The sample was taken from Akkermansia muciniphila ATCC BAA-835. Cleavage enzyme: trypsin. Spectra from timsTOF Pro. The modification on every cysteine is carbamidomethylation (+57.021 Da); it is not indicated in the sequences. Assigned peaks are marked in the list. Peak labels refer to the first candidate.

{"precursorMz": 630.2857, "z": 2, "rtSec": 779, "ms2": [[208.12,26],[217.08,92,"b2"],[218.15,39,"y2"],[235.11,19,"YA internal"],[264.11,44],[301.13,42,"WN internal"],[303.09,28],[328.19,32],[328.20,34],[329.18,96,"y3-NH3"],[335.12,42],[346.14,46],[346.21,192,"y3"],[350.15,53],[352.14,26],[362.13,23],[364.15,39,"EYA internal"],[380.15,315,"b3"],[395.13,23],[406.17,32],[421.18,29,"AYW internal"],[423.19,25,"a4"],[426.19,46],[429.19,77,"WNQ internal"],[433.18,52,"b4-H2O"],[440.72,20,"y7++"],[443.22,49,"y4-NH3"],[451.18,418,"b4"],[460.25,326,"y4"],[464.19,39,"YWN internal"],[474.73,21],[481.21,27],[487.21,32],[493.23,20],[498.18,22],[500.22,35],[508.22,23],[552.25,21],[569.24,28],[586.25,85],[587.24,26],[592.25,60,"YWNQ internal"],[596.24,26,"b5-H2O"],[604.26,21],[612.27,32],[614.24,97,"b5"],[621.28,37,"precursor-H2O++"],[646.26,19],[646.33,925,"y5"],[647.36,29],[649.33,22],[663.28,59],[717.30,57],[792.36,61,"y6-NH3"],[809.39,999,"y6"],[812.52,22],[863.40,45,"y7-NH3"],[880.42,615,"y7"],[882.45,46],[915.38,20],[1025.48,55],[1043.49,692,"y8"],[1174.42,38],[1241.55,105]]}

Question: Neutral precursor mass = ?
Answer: 1258.557 Da, which is the difference m/z − 1.00728 multiplied by 2.

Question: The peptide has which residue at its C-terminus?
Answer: Residue: lysine (K).

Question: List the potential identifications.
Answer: SEYAYWNQAK
Match confidence: 0.99

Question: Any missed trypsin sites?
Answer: No missed cleavages.